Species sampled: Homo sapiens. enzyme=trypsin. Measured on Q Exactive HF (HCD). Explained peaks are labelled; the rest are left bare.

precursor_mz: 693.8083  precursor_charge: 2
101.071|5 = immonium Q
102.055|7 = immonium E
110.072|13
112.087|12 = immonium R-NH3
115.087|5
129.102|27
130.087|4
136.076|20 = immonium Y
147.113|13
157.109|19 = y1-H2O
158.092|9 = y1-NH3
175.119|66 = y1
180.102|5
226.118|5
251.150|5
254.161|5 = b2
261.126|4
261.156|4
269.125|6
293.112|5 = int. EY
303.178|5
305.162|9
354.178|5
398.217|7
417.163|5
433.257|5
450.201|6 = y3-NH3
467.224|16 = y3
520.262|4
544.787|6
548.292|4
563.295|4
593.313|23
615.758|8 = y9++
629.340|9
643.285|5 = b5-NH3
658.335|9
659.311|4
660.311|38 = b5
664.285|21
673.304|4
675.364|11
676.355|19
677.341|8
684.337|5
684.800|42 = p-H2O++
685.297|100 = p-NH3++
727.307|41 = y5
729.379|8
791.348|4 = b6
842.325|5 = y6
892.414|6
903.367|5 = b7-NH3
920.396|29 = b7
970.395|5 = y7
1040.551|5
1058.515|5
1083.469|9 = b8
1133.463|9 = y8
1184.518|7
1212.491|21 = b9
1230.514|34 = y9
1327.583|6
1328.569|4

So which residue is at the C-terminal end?
It is arginine (R).

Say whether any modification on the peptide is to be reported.
Nope.

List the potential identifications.
  RPYQDMEYER (confidence 99%)

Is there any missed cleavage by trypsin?
No missed sites.

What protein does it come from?
Isoform 5 of RNA-binding protein 10 (RBM10, P98175-5), residues 61 to 70.

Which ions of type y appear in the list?
y1, y3, y5, y6, y7, y8 and y9.